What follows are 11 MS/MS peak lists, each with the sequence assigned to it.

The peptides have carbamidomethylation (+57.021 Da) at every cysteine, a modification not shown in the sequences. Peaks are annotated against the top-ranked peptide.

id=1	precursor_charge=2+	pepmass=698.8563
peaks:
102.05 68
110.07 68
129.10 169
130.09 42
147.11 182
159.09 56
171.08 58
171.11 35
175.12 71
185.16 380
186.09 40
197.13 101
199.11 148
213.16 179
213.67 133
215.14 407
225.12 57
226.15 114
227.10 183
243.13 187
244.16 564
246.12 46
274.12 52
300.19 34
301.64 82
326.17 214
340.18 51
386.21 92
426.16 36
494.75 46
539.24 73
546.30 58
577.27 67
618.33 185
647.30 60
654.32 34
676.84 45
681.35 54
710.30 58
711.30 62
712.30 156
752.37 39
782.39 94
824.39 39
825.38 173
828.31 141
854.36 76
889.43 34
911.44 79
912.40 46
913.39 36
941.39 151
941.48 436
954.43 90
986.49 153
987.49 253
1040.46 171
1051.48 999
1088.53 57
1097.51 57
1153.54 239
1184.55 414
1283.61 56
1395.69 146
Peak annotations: immonium E 102.05, immonium H 110.07, y1-H2O+ 129.10, y1-NH3+ 130.09, y1+ 147.11, immonium W 159.09, a2+ 185.16, b2+ 213.16, y2-H2O+ 226.15, y2+ 244.16, b3+ 300.19, internal-HCQ 426.16, internal-HCQI 539.24, b9++ 577.27, b6+ 752.37, y6+ 782.39, y7+ 911.44, b7+ 912.40, b8+ 1040.46, y8+ 1097.51, b9+ 1153.54, y9+ 1184.55, y10+ 1283.61
Candidate sequences: {"LVSWEHCQIPK": 0.99}
Calculated monoisotopic mass: 1395.6969 Da
Matched intensity: 37%
Backbone bonds with an ion: 10 of 10
Protein: Hepatocyte growth factor activator (hgfac.L, A0A974DXW0)
Organism: Xenopus laevis
Order taken from the database: none

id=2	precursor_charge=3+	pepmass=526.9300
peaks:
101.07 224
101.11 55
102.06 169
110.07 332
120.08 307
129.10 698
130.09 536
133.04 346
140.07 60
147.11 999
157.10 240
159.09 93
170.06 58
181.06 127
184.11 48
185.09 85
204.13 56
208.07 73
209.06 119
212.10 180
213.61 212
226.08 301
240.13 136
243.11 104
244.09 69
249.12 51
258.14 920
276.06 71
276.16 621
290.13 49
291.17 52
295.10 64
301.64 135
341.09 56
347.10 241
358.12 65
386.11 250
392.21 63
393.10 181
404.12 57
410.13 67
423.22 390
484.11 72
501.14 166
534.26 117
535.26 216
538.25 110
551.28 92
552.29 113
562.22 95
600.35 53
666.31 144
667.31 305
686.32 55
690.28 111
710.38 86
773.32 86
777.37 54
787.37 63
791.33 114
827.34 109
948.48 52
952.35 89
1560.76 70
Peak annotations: a1+ 101.07, immonium K 101.11, immonium E 102.06, y1-H2O+ 129.10, y1-NH3+ 130.09, y1+ 147.11, immonium W 159.09, y2+ 204.13, b2-H2O+ 212.10, y3+ 291.17, y4+ 392.21, y8+ 948.48
Candidate sequences: {"QTESGKWEQITSGK": 0.90}
Calculated monoisotopic mass: 1577.7686 Da
Matched intensity: 28%
Backbone bonds with an ion: 5 of 13
Order taken from the database: Q1-K6, W7-I10

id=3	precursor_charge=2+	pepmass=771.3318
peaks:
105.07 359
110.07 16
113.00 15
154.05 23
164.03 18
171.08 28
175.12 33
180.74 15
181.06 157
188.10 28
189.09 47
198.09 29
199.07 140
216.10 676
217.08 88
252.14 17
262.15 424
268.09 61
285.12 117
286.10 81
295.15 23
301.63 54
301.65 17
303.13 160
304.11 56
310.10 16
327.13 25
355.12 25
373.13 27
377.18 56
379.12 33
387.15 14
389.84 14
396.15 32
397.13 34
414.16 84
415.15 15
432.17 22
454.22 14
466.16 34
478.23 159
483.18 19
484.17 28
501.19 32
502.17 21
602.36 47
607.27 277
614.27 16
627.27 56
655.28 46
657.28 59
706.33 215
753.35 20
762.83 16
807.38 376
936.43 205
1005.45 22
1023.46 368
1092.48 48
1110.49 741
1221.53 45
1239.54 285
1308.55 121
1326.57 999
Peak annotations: y1+ 175.12, a2+ 188.10, internal-SE-CO 189.09, b2-H2O+ 198.09, b2-NH3+ 199.07, b2+ 216.10, internal-SE 217.08, y2+ 262.15, b3-H2O+ 285.12, b3-NH3+ 286.10, b3+ 303.13, internal-SES 304.11, y3+ 377.18, b4-H2O+ 414.16, b4-NH3+ 415.15, b4+ 432.17, y4+ 478.23, b5-H2O+ 501.19, b5-NH3+ 502.17, y5+ 607.27, y12-NH3++ 655.28, y6+ 706.33, precursor-NH3++ 762.83, y7+ 807.38, y8+ 936.43, y9-H2O+ 1005.45, y9+ 1023.46, y10-H2O+ 1092.48, y10+ 1110.49, y11-H2O+ 1221.53, y11+ 1239.54, y12-H2O+ 1308.55, y12+ 1326.57
Candidate sequences: {"SQSESSETVETDSR": 0.99}
Calculated monoisotopic mass: 1540.6489 Da
Matched intensity: 82%
Backbone bonds with an ion: 12 of 13
Order taken from the database: S1-Q2

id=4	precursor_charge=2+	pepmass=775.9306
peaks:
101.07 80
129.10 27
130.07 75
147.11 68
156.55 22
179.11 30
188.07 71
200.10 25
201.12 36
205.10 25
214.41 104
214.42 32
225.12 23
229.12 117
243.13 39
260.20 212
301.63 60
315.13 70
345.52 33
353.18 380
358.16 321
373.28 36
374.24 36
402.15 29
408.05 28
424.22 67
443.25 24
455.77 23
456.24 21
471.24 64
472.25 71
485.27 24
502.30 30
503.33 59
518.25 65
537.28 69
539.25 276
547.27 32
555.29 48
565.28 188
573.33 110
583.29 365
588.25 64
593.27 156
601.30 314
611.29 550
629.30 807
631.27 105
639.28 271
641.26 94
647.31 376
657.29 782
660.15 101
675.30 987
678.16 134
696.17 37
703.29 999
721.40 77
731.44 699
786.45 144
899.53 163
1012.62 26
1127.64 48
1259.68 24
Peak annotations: immonium Q 101.07, y1-H2O+ 129.10, y1+ 147.11, b2+ 225.12, y2+ 260.20, b3+ 353.18, y3+ 374.24, b4+ 424.22, y4-NH3+ 485.27, y4+ 502.30, b5+ 539.25, y5+ 573.33, y7+ 786.45, y8+ 899.53, y9+ 1012.62, y10+ 1127.64
Candidate sequences: {"[-17.0265]-QLQADILNVAQNLK": 0.99}
Calculated monoisotopic mass: 1549.8464 Da
Matched intensity: 16%
Backbone bonds with an ion: 11 of 13
Protein: Transmembrane protein 119 (tmem119.S, A0A1L8HPY8)
Organism: Xenopus laevis
Order taken from the database: Q1-L2, N8-V9

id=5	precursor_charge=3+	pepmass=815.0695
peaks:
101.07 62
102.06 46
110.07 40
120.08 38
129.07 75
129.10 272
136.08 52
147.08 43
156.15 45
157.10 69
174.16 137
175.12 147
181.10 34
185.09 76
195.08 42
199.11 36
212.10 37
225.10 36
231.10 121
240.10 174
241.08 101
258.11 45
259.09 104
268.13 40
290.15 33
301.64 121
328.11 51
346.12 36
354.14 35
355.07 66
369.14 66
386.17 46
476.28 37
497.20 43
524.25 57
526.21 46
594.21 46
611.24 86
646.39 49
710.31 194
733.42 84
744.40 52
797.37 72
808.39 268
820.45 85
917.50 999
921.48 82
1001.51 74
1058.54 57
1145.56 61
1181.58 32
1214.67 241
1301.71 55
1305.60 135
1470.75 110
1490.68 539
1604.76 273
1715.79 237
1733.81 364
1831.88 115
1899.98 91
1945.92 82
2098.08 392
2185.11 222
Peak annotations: a1+ 102.06, immonium H 110.07, y1+ 175.12, a2+ 231.10, b2-H2O+ 241.08, b2+ 259.09, b3-H2O+ 328.11, b3+ 346.12, y4+ 476.28, b5-H2O+ 526.21, y6+ 646.39, y7+ 733.42, y8+ 820.45, y9+ 917.50, y12+ 1214.67, y13+ 1301.71, y19+ 1899.98, y21+ 2098.08, y22+ 2185.11
Candidate sequences: {"EESPTSSLSSHSPSLPSSGILTSR": 0.90}
Calculated monoisotopic mass: 2442.1874 Da
Matched intensity: 39%
Backbone bonds with an ion: 11 of 23
Protein: Fibronectin type III domain-containing protein 1 (fndc1.L, A0A1L8G7K9)
Organism: Xenopus laevis
Order taken from the database: P4-T5, S6-H11, P13-L15, G19-I20, L21-S23

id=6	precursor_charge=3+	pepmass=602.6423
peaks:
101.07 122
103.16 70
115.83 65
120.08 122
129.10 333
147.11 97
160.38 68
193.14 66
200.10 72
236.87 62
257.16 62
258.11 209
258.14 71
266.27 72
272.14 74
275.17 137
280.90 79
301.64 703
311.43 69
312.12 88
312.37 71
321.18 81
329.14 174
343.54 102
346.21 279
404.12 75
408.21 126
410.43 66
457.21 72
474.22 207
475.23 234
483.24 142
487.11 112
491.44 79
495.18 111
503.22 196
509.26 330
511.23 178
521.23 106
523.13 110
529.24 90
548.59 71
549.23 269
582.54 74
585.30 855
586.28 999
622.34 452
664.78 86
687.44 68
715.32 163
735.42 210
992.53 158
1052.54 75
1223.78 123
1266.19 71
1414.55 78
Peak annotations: immonium Q 101.07, y1-H2O+ 129.10, y1+ 147.11, y3+ 321.18, y4+ 408.21, y5+ 509.26, y6+ 622.34, b7+ 715.32, y7+ 735.42, y9+ 992.53
Candidate sequences: {"SDQEAALVEQLLTSSSK": 0.99}
Calculated monoisotopic mass: 1804.9054 Da
Matched intensity: 22%
Backbone bonds with an ion: 8 of 16
Order taken from the database: S1-L7, E9-Q10

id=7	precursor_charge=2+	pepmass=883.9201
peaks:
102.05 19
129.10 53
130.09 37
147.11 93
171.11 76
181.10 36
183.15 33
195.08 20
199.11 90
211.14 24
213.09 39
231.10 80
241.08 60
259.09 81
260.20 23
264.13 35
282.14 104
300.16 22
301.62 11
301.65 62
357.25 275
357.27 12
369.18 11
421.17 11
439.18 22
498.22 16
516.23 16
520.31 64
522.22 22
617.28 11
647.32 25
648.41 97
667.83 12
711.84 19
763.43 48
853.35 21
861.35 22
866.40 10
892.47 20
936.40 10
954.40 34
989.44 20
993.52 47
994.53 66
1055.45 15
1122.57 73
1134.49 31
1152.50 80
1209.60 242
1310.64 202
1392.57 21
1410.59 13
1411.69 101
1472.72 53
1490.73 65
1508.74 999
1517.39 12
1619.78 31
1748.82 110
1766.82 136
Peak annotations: a1+ 102.05, y1-H2O+ 129.10, y1-NH3+ 130.09, y1+ 147.11, internal-PT-CO 171.11, internal-PT-H2O 181.10, internal-PL-CO 183.15, internal-PT 199.11, internal-PL 211.14, a2+ 231.10, b2-H2O+ 241.08, b2+ 259.09, y2+ 260.20, internal-PTT-H2O 282.14, internal-PTT 300.16, y3+ 357.25, b4-H2O+ 439.18, internal-PTTSE 516.23, y4+ 520.31, internal-PTTSET 617.28, y5+ 648.41, y6+ 763.43, y7+ 892.47, y8+ 993.52, y9+ 1122.57, y10+ 1209.60, y11+ 1310.64, b12-H2O+ 1392.57, b12+ 1410.59, y12+ 1411.69, y13-H2O+ 1490.73, y13+ 1508.74, y14-H2O+ 1619.78, precursor+ 1766.82
Candidate sequences: {"EEPTTSETEDKYPLK": 0.99}
Calculated monoisotopic mass: 1765.8258 Da
Matched intensity: 81%
Backbone bonds with an ion: 13 of 14
Protein: Insulin-like growth factor-binding protein 5 (XELAEV_18046972mg, A0A974H139)
Organism: Xenopus laevis
Order taken from the database: none

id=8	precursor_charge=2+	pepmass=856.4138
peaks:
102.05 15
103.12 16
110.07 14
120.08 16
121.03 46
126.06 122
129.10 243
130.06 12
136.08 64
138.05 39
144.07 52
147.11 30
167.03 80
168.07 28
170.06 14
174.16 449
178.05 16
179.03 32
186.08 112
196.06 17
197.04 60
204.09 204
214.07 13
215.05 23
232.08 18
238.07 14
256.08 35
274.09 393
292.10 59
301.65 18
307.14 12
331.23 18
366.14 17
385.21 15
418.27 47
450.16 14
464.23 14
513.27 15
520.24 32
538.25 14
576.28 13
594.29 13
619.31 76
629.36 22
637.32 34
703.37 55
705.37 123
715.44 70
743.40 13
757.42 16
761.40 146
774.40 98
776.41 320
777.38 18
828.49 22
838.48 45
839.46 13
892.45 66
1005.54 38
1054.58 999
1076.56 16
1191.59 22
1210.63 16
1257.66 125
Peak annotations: immonium E 102.05, y1-H2O+ 129.10, immonium Y 136.08, y1+ 147.11, y4+ 464.23, y7-H2O+ 743.40, y7+ 761.40, y8+ 892.45, y9+ 1005.54, y10+ 1076.56, y11+ 1191.59
Candidate sequences: {"VSYGNDALMPSLSETK": 0.90}
Calculated monoisotopic mass: 1710.8135 Da
Matched intensity: 14%
Backbone bonds with an ion: 7 of 15
Order taken from the database: V1-N5, P10-L12, S13-T15

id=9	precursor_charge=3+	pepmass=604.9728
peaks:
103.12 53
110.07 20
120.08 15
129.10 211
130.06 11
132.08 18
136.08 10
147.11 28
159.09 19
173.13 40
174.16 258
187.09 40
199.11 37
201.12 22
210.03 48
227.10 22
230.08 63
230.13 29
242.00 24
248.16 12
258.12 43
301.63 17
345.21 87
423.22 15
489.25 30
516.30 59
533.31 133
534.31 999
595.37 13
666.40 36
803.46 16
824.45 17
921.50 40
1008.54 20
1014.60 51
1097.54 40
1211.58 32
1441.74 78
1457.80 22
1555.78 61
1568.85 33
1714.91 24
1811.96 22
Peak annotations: immonium F 120.08, y1-H2O+ 129.10, y1+ 147.11, immonium W 159.09, a2+ 230.13, y2+ 248.16, b2+ 258.12, y3+ 345.21, y13+ 1441.74, y14+ 1555.78
Candidate sequences: {"AWNPGRPFDQALDPTK": 0.90}
Calculated monoisotopic mass: 1811.8955 Da
Matched intensity: 20%
Backbone bonds with an ion: 5 of 15
Protein: Testican-3 (LOC108704954, A0A8J1MTN0)
Organism: Xenopus laevis
Order taken from the database: A1-W2, P4-D13

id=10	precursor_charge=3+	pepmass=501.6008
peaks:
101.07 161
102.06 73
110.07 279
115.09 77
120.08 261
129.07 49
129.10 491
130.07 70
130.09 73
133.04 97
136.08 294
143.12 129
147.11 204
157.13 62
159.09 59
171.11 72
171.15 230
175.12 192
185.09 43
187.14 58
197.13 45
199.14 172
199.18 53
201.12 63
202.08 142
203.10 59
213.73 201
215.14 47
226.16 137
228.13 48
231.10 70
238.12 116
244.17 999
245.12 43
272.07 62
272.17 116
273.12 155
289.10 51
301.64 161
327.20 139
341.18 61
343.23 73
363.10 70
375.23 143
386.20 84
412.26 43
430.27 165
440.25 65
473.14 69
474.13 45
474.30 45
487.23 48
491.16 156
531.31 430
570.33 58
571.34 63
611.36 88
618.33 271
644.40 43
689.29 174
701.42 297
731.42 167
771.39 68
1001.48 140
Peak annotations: immonium Q 101.07, y1-H2O+ 129.10, y1-NH3+ 130.09, immonium C(cam) 133.04, y1+ 147.11, a2+ 171.15, b2+ 199.14, y2-H2O+ 226.16, y2+ 244.17, b3+ 327.20, y3+ 343.23, internal-CSD 363.10, y4-H2O+ 412.26, y4+ 430.27, b4+ 487.23, internal-QCSD 491.16, y5+ 531.31, y6+ 644.40, b6+ 689.29, y7+ 701.42
Candidate sequences: {"VVQCSDLGLTSVPK": 0.99}
Calculated monoisotopic mass: 1501.7810 Da
Matched intensity: 48%
Backbone bonds with an ion: 11 of 13
Protein: Biglycan (bgn.S, Q6GLQ6)
Organism: Xenopus laevis
Order taken from the database: S5-D6

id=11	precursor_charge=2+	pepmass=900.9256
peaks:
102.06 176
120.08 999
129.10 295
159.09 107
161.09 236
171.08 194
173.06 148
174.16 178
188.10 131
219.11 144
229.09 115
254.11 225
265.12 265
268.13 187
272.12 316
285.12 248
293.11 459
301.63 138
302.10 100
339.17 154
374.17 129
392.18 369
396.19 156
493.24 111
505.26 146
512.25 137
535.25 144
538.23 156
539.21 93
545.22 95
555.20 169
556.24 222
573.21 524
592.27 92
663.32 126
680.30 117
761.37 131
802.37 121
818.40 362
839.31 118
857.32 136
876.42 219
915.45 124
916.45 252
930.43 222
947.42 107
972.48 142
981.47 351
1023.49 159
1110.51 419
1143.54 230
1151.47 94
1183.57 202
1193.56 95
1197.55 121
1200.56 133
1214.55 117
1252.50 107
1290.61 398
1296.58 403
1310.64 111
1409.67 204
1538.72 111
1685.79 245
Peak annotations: a1+ 102.06, y1-H2O+ 129.10, immonium W 159.09, a2+ 265.12, internal-DGV 272.12, b2+ 293.11, b3-H2O+ 374.17, b3+ 392.18, b4+ 505.26, internal-LWEY 592.27, y8+ 761.37, b6-H2O+ 802.37, y9+ 818.40, y10+ 981.47, y11+ 1110.51, b11+ 1296.58, y13+ 1409.67
Candidate sequences: {"EYVLWEYGGQASDGVK": 0.99}
Calculated monoisotopic mass: 1799.8366 Da
Matched intensity: 33%
Backbone bonds with an ion: 8 of 15
Order taken from the database: E1-Y2, G9-A11, S12-K16

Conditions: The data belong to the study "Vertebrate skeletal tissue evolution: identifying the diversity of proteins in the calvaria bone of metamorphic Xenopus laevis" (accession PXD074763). The sample analysed here came from Xenopus laevis. The study characterises the protein composition of calvaria (frontoparietal) bone from metamorphic Xenopus laevis tadpoles, to compare variation between sister proteins produced by gene duplication. Bone matrix proteins were extracted sequentially with guanidine (E1) and then EDTA (E2) and analysed by shotgun proteomics. Digested with trypsin. MS/MS acquired on Q Exactive HF-X. Processing: isotope clusters collapsed and converted to charge 1; other peaks left as measured.